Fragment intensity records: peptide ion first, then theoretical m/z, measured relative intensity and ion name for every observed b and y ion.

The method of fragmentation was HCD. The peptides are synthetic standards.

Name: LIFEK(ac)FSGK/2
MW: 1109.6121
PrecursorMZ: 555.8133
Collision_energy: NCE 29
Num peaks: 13
147.113 1 y1+
204.134 3 y2+
227.175 25 b2+
291.166 5 y3+
374.244 2 b3+
438.235 9 y4+
442.729 23 y7++
499.271 3 y8++
608.340 16 y5+
737.383 16 y6+
884.451 100 y7+
907.492 2 b7+
997.535 7 y8+

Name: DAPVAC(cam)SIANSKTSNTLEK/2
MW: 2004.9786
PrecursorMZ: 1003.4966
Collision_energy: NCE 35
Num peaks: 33
147.113 19 y1+
187.071 10 b2+
276.155 30 y2+
284.124 100 b3+
383.193 67 b4+
389.239 20 y3+
454.230 54 b5+
490.287 17 y4+
561.293 3 y10++
596.812 3 y11++
604.330 14 y5+
614.260 13 b6+
653.354 5 y12++
691.362 29 y6+
696.870 7 y13++
701.292 9 b7+
776.885 20 y14++
792.410 39 y7+
812.404 46 y15++
814.376 8 b8+
861.938 5 y16++
885.413 6 b9+
910.465 86 y17++
920.505 19 y8+
930.444 3 b18++
945.983 12 y18++
1007.537 28 y9+
1121.580 38 y10+
1192.617 61 y11+
1305.701 16 y12+
1392.733 23 y13+
1552.764 9 y14+
1623.801 3 y15+

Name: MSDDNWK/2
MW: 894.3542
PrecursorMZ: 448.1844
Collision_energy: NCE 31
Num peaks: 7
147.113 8 y1+
219.080 8 b2+
333.192 22 y2+
447.235 17 y3+
562.262 21 y4+
677.289 29 y5+
764.321 100 y6+

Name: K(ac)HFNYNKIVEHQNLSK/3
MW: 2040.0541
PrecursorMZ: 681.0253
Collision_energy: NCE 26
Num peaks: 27
147.113 17 y1+
234.145 23 y2+
308.172 56 b2+
363.698 6 y6++
455.240 17 b3+
461.272 6 y4+
487.746 5 b7++
534.296 23 y9++
544.288 45 b8++
569.283 7 b4+
589.330 7 y5+
593.822 9 b9++
658.343 16 b10++
726.389 27 y6+
732.346 7 b5+
790.902 21 b12++
793.918 23 y13++
846.389 21 b6+
847.924 7 b13++
855.432 46 y7+
867.452 100 y14++
904.466 35 b14++
935.982 25 y15++
947.982 27 b15++
954.500 71 y8+
974.484 24 b7+
1067.584 20 y9+

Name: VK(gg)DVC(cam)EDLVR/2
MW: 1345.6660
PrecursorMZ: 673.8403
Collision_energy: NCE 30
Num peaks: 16
175.119 9 y1+
274.187 3 y2+
342.214 9 b2+
387.271 10 y3+
457.241 13 b3+
502.298 6 y4+
556.309 4 b4+
624.306 41 y9++
631.341 8 y5+
716.340 1 b5+
791.372 32 y6+
890.440 27 y7+
960.409 2 b7+
1005.467 100 y8+
1073.493 1 b8+
1247.605 4 y9+

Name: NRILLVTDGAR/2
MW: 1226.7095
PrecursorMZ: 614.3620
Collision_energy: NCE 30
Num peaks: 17
175.119 15 y1+
271.151 11 b2+
303.178 100 y3+
384.235 3 b3+
418.204 3 y4+
497.319 3 b4+
519.252 8 y5+
610.404 6 b5+
618.321 10 y6+
709.472 10 b6+
731.405 10 y7+
810.520 4 b7+
844.489 15 y8+
925.547 88 b8+
957.573 19 y9+
982.568 4 b9+
1053.605 9 b10+

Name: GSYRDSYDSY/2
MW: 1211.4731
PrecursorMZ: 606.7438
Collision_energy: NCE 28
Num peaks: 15
145.061 3 b2+
182.081 58 y1+
269.113 48 y2+
384.140 2 y3+
415.177 2 b7++
464.225 4 b4+
472.691 8 b8++
516.207 9 b9++
579.252 6 b5+
666.284 14 b6+
829.348 35 b7+
905.364 3 y7+
944.374 100 b8+
1031.406 54 b9+
1068.427 4 y8+

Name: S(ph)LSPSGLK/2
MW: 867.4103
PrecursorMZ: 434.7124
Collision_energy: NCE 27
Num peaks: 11
147.113 43 y1+
251.155 3 y5++
260.197 5 y2+
281.090 19 b2+
294.671 5 y6++
317.218 9 y3+
368.122 10 b3+
404.250 18 y4+
501.303 79 y5+
588.335 100 y6+
701.419 5 y7+

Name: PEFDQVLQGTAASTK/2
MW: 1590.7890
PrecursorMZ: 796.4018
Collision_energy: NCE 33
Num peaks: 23
147.113 13 y1+
227.103 100 b2+
248.160 18 y2+
335.193 30 y3+
374.171 26 b3+
382.201 2 y8++
406.230 23 y4+
477.267 20 y5+
489.198 46 b4+
552.306 2 y11++
578.314 10 y6+
617.257 25 b5+
635.336 51 y7+
716.325 20 b6+
763.394 25 y8+
829.409 7 b7+
876.479 59 y9+
975.547 22 y10+
1014.489 1 b9+
1103.605 10 y11+
1218.632 13 y12+
1365.701 16 y13+
1494.743 4 y14+